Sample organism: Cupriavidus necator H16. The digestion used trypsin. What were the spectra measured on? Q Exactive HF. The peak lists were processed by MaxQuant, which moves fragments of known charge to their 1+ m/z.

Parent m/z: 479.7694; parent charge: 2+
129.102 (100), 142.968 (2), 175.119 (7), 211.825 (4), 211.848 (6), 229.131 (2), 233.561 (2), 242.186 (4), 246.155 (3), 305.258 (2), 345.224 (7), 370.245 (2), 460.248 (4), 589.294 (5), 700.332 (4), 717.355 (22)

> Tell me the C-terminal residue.
That is arginine (R).

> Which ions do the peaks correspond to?
175.119 = y1 +R | 246.155 = y2 +A | 345.224 = y3 +V | 460.248 = y4 +D | 589.294 = y5 +E | 717.355 = y6 +Q | 242.186 = b2 +LK | 370.245 = b3 +Q | 229.131 = y2-NH3 | 700.332 = y6-NH3

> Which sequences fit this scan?
LKQEDVAR [very strong]

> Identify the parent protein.
Helix-turn-helix XRE-family like protein (H16_B1672, Q0K0L7), residues 26 to 33.

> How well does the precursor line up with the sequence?
The computed m/z is 479.7694; the error is therefore -0.1 ppm.

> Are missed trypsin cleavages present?
No cut occurred after K2, so the count is 1.